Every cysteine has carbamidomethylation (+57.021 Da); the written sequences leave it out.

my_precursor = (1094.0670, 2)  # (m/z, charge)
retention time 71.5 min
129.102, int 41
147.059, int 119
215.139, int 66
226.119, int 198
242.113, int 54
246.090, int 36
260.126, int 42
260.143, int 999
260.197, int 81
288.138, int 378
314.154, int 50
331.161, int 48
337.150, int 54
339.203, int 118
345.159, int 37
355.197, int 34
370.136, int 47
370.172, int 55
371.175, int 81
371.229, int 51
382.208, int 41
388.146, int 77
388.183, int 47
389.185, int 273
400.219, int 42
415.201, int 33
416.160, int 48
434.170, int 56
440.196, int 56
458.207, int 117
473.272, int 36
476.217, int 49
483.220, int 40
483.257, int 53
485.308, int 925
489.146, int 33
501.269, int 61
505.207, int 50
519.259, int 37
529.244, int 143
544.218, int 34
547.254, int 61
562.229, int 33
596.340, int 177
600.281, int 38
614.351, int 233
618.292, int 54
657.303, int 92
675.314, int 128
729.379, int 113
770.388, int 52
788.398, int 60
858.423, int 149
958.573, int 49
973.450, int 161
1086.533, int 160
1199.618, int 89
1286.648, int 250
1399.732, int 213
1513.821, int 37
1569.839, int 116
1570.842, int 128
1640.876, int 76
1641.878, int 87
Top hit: (+43.01)-MITSAAGIISLLDEDEPQLK, probability 0.99
Error: +2.5 ppm
Intensity explained: 85%
Organism: Homo sapiens
Neutral mass: 2186.119 Da
Residues the ladder does not order: M1-I2, P17-Q18, L19-K20
Fragment annotation:
m/z 129.102: y(1)-H2O
m/z 147.059: a(1)
m/z 215.139: internal-IT
m/z 226.119: internal-PQ
m/z 242.113: internal-TSA-H2O
m/z 260.126: internal-TSA
m/z 260.143: a(2)
m/z 260.197: y(2)
m/z 288.138: b(2)
m/z 331.161: internal-TSAA
m/z 339.203: internal-PQL
m/z 371.175: b(3)-H2O
m/z 371.229: y(3)-NH3
m/z 389.185: b(3)
m/z 458.207: b(4)-H2O
m/z 476.217: b(4)
m/z 485.308: y(4)
m/z 489.146: internal-DEDE
m/z 519.259: a(5)
m/z 529.244: b(5)-H2O
m/z 547.254: b(5)
m/z 596.340: y(5)-H2O
m/z 600.281: b(6)-H2O
m/z 614.351: y(5)
m/z 618.292: b(6)
m/z 657.303: b(7)-H2O
m/z 675.314: b(7)
m/z 729.379: y(6)
m/z 770.388: b(8)-H2O
m/z 788.398: b(8)
m/z 858.423: y(7)
m/z 973.450: y(8)
m/z 1086.533: y(9)
m/z 1199.618: y(10)
m/z 1286.648: y(11)
m/z 1399.732: y(12)
m/z 1569.839: y(14)
m/z 1570.842: y(14) M+1
m/z 1640.876: y(15)
m/z 1641.878: y(15) M+1

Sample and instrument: Sampled organism(s): Homo sapiens. Digest: trypsin. Spectra were acquired by HCD fragmentation.